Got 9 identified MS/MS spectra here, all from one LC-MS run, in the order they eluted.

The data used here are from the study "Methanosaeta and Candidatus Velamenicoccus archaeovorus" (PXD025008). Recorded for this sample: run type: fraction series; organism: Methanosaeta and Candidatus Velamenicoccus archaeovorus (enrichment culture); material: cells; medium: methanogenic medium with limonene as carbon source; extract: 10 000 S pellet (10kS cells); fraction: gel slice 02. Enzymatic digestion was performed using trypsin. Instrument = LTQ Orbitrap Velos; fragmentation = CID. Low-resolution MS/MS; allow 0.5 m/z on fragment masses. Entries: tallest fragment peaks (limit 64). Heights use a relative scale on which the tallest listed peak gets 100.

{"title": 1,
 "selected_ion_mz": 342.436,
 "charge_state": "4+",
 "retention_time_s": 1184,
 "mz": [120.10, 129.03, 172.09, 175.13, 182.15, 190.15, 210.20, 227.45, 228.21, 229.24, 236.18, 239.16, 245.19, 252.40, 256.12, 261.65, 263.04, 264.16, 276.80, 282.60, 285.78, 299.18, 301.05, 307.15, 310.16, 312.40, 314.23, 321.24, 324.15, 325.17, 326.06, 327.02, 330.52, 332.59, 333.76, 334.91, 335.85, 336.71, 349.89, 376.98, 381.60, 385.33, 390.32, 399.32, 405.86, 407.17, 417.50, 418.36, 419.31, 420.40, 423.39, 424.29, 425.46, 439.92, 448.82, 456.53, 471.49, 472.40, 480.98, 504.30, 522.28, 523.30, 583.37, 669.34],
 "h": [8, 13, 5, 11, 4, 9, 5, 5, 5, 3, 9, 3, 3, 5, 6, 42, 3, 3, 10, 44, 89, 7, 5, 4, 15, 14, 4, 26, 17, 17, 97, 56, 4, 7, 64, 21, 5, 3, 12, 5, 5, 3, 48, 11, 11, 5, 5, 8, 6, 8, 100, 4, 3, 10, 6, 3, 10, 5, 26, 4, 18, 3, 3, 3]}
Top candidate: THAPDFQVKPAR
Probability correct: 99%
Labelled peaks: y(1) at 175.13, y(4)^2 at 236.18, b(2) at 239.16, b(5)^2 at 261.65, y(7)^3 at 282.60, y(5)^2 at 285.78, b(3) at 310.16, y(8)^3 at 321.24, y(3)-H2O at 325.17, y(6)^2 at 349.89, b(7)-H2O^2 at 390.32, b(7)^2 at 399.32, b(4) at 407.17, y(7)^2 at 423.39, b(8)-H2O^2 at 439.92, y(4) at 471.49, y(8)^2 at 480.98, b(5) at 522.28, b(5)+i at 523.30, b(6) at 669.34

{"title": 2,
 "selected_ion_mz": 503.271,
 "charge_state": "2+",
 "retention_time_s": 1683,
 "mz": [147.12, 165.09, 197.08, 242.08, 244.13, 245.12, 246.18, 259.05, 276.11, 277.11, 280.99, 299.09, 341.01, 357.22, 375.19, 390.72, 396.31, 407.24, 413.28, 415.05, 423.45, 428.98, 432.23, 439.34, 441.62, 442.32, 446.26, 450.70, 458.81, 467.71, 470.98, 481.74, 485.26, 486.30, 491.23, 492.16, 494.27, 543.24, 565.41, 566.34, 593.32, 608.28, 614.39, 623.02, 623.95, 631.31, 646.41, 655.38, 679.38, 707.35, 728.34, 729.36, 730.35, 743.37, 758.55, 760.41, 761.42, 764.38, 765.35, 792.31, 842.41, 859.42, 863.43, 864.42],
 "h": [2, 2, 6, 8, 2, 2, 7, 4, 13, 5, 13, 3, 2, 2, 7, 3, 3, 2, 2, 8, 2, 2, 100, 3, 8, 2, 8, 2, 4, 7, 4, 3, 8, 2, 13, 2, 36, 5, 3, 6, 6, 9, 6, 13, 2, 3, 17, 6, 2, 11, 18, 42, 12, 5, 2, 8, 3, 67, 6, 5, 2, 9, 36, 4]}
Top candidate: AAVGNFAEVK
Probability correct: 99%
Labelled peaks: y(1) at 147.12, b(3) at 242.08, y(2) at 246.18, b(4) at 299.09, y(3)-H2O at 357.22, y(3) at 375.19, b(5) at 413.28, y(8)^2 at 432.23, y(4) at 446.26, y(9)^2 at 467.71, parent-H2O^2 at 494.27, b(6)-NH3 at 543.24, y(5) at 593.32, b(7) at 631.31, y(6) at 707.35, b(8)-NH3 at 743.37, b(8) at 760.41, b(8)+i at 761.42, y(7) at 764.38, y(7)+i at 765.35, b(9)-NH3 at 842.41, b(9) at 859.42, y(8) at 863.43, y(8)+i at 864.42

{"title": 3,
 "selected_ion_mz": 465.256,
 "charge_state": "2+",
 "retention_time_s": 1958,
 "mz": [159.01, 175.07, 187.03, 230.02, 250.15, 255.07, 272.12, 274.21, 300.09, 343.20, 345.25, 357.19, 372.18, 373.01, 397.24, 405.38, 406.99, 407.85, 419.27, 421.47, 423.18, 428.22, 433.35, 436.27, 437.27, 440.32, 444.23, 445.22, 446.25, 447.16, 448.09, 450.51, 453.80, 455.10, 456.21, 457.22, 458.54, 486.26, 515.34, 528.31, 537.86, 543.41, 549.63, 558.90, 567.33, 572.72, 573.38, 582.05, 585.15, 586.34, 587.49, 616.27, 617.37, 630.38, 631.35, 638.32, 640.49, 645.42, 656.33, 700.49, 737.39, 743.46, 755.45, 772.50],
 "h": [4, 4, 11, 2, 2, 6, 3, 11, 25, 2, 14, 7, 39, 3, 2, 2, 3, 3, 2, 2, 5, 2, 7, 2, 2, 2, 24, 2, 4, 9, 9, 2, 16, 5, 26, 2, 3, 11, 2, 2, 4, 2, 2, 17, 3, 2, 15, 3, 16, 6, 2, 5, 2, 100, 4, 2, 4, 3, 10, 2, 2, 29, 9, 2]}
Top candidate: DALGEVAVR
Probability correct: 99%
Labelled peaks: a(2) at 159.01, y(1) at 175.07, b(2) at 187.03, a(3) at 272.12, y(2) at 274.21, b(3) at 300.09, y(3) at 345.25, b(4) at 357.19, y(7)^2 at 372.18, y(8)^2 at 407.85, y(4) at 444.23, y(4)+i at 445.22, parent-H2O^2 at 456.21, b(5) at 486.26, b(6)-H2O at 567.33, y(5) at 573.38, y(6) at 630.38, y(6)+i at 631.35, b(7)-H2O at 638.32, b(7) at 656.33, b(8)-H2O at 737.39, y(7) at 743.46, b(8) at 755.45

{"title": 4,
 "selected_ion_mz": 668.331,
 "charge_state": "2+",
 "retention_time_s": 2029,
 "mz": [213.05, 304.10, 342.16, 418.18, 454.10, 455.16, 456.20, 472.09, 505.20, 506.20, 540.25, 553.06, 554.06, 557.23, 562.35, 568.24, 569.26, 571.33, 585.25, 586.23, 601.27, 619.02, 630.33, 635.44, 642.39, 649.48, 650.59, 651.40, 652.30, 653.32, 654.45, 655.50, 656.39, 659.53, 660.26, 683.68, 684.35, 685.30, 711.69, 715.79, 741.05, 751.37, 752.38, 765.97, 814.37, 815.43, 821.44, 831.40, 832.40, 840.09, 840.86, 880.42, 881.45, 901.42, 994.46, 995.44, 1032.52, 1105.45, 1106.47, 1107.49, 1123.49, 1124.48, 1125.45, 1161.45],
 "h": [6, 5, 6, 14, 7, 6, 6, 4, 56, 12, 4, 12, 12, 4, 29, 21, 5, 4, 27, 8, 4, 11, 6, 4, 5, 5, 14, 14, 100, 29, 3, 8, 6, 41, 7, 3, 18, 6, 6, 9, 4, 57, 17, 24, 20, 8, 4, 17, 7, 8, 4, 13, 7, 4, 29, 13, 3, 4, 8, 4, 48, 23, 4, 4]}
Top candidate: VIENEVFSNER
Probability correct: 99%
Labelled peaks: b(2) at 213.05, y(2) at 304.10, b(3) at 342.16, y(3) at 418.18, b(4) at 456.20, y(4) at 505.20, y(4)+i at 506.20, y(9)^2 at 562.35, b(5)-NH3 at 568.24, b(5)-NH3+i at 569.26, b(5) at 585.25, b(5)+i at 586.23, y(10)^2 at 619.02, y(5) at 652.30, y(5)+i at 653.32, parent-H2O^2 at 659.53, b(6) at 684.35, b(6)+i at 685.30, y(6) at 751.37, y(6)+i at 752.38, b(7)-NH3 at 814.37, b(7)-NH3+i at 815.43, b(7) at 831.40, b(7)+i at 832.40, y(7) at 880.42, y(7)+i at 881.45, b(8)-NH3 at 901.42, y(8) at 994.46, y(8)+i at 995.44, b(9) at 1032.52, y(9)-H2O at 1105.45, y(9)-NH3 at 1106.47, y(9)-NH3+i at 1107.49, y(9) at 1123.49, y(9)+i at 1124.48, b(10) at 1161.45

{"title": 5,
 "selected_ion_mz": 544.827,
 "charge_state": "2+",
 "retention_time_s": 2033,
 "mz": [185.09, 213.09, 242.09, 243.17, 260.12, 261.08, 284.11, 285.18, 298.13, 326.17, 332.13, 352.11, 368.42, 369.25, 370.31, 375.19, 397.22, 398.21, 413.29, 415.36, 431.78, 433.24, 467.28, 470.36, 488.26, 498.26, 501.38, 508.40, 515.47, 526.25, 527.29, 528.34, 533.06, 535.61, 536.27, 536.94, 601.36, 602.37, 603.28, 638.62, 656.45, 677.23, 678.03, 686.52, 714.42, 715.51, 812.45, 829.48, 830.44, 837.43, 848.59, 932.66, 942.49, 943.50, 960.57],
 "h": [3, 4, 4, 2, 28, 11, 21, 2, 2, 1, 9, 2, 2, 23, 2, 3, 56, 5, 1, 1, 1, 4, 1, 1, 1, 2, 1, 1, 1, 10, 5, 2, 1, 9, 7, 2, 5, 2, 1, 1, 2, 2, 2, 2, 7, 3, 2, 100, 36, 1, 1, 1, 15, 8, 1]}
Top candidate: RIYPAIDIK
Probability correct: 99%
Labelled peaks: y(2) at 260.12, y(3) at 375.19, b(3) at 433.24, parent-H2O^2 at 535.61, b(5) at 601.36, b(5)+i at 602.37, b(6) at 714.42, b(6)+i at 715.51, b(7)-NH3 at 812.45, b(7) at 829.48, b(7)+i at 830.44, b(8) at 942.49, b(8)+i at 943.50

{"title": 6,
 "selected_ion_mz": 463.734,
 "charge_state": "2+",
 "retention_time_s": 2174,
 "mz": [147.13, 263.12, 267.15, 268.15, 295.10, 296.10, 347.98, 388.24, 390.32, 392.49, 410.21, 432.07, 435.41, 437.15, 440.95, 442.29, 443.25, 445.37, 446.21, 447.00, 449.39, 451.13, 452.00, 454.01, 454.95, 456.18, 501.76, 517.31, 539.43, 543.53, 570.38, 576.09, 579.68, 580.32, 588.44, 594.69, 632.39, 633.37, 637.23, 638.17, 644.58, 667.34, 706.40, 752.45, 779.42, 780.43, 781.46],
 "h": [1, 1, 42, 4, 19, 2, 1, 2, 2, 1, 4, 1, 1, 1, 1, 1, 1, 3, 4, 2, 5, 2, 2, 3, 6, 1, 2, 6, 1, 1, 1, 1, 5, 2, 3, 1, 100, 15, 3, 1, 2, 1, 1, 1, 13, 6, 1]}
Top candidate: FFDEQIK
Probability correct: 99%
Labelled peaks: a(2) at 267.15, b(2) at 295.10, y(3) at 388.24, b(3) at 410.21, parent-H2O^2 at 454.95, y(4) at 517.31, y(5) at 632.39, y(5)+i at 633.37, y(6) at 779.42, b(6) at 780.43, b(6)+i at 781.46

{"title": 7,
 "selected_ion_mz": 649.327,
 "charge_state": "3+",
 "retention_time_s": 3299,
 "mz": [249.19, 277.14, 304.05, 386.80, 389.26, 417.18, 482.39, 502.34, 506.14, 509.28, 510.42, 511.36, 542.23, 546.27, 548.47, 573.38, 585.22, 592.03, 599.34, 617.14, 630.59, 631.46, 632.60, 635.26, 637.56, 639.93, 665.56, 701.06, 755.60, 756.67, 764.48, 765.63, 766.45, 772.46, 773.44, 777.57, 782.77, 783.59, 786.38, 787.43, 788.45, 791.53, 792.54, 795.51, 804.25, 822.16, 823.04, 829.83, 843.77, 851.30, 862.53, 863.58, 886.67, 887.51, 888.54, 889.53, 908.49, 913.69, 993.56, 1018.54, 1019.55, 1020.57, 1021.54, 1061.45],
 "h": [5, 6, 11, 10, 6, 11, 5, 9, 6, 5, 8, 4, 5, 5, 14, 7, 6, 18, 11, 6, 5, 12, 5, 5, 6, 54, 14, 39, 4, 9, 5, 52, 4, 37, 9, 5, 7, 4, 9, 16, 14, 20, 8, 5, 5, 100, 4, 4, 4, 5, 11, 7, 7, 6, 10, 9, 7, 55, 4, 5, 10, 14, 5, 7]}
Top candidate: C(+71.04)ELEAFSPLIPQDEKR
Probability correct: 99%
Labelled peaks: b(2) at 304.05, y(6)^2 at 386.80, b(3) at 417.18, b(4) at 546.27, y(9)^2 or y(14)^3 at 548.47, y(10)^2 at 592.03, b(5)-H2O at 599.34, b(5) at 617.14, y(11)^2 at 665.56, y(12)^2 at 701.06, b(6) at 764.48, y(13)^2 at 765.63, y(6) at 772.46, y(6)+i at 773.44, y(14)^2 at 822.16, b(7) at 851.30, b(9) at 1061.45

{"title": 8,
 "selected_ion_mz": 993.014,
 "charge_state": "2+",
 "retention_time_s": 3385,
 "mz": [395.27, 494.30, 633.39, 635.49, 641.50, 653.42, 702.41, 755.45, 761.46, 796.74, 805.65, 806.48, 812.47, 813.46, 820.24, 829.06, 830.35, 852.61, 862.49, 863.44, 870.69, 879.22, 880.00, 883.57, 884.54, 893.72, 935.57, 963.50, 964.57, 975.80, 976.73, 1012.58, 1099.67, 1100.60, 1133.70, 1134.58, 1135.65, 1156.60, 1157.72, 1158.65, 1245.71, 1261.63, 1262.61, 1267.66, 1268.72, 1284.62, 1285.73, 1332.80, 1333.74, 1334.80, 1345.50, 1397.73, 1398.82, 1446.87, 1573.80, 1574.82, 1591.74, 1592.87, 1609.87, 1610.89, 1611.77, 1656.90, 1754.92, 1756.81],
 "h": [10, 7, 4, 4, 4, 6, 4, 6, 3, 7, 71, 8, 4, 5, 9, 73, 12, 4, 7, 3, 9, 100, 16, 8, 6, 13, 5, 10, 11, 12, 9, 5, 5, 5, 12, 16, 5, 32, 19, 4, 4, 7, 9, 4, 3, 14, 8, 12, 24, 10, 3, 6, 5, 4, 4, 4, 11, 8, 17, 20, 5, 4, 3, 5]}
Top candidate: SIEPLIAQGLTTQDEVDR
Probability correct: 90%
Labelled peaks: y(5) at 633.39, b(6)-H2O at 635.49, b(6) at 653.42, y(6) at 761.46, b(8) at 852.61, y(7) at 862.49, y(7)+i at 863.44, y(8) at 963.50, y(10) at 1133.70, y(11) at 1261.63, y(12) at 1332.80

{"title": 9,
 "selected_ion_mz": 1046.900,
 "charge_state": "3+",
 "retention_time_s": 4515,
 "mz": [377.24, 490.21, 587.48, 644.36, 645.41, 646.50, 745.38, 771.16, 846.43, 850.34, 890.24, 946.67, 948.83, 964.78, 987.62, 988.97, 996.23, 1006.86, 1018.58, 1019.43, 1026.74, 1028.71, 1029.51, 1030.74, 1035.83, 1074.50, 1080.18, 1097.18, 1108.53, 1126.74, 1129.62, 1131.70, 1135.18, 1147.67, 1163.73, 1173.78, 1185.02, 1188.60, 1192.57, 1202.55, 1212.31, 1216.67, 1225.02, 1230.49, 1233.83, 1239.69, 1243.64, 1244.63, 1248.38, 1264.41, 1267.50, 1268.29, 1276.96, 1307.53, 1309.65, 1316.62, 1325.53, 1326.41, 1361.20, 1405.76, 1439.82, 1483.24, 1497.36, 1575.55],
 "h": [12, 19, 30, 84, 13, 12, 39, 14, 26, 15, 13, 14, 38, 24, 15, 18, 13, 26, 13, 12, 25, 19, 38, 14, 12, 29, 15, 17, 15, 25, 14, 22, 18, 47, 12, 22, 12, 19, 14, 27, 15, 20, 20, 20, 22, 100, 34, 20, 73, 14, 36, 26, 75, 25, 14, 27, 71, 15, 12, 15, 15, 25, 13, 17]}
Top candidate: NVYIPTSLGANIPLAQLADIEVTTGPAMIR
Probability correct: 90%
Labelled peaks: b(3) at 377.24, y(4) or b(4) at 490.21, y(5) or b(5) at 587.48, y(6) at 644.36, y(6)+i at 645.41, y(7) at 745.38, y(8) at 846.43, y(18)^2 at 948.83, y(19)-H2O^2 at 996.23, y(10) at 1074.50, y(23)-H2O^2 at 1173.78, b(23)-H2O^2 at 1188.60, b(12) at 1243.64, b(12)+i at 1244.63, b(24)^2 at 1248.38, y(25)^2 or b(25)^2 at 1276.96, y(26)^2 or b(26)^2 at 1325.53, b(27)^2 at 1361.20, b(29)^2 at 1483.24